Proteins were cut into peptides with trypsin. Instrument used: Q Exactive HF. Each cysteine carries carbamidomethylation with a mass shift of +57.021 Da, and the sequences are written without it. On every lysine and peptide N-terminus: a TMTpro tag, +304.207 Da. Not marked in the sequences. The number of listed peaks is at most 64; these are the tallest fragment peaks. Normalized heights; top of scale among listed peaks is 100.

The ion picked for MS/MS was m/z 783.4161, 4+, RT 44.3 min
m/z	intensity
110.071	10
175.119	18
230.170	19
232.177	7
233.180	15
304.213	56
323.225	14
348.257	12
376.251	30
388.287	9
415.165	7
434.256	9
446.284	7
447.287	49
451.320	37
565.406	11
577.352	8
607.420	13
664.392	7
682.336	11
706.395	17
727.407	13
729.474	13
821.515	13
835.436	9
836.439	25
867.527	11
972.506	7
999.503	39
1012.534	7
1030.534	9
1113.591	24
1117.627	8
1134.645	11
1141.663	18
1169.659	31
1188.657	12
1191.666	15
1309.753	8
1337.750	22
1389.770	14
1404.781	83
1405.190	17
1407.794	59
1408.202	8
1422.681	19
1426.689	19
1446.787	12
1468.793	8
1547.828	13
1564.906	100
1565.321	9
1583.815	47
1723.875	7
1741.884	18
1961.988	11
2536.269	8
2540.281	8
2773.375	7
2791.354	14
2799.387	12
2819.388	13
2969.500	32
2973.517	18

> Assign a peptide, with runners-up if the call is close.
EGPRPLSQPAMDTGPTGPTDVDKR (secure)

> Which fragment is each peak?
175.12: y1, 304.21: y2 2+, 415.17: int PAMD, 434.26: b1, 607.42: y2, 727.41: b4-NH3, 821.52: y4, 1134.65: y7, 1141.66: a8, 1169.66: b8, 1191.67: y8, 1309.75: a10, 1337.75: b10, 1389.77: y10, 1446.79: y11, 1468.79: b11, 1547.83: y12, 1583.82: b12, 1723.88: b14-H2O, 1741.88: b14, 1961.99: y16

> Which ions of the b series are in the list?
b1, b8, b10, b11, b12 and b14.

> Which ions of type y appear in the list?
y1, y2, y4, y7, y8, y10, y11, y12 and y16.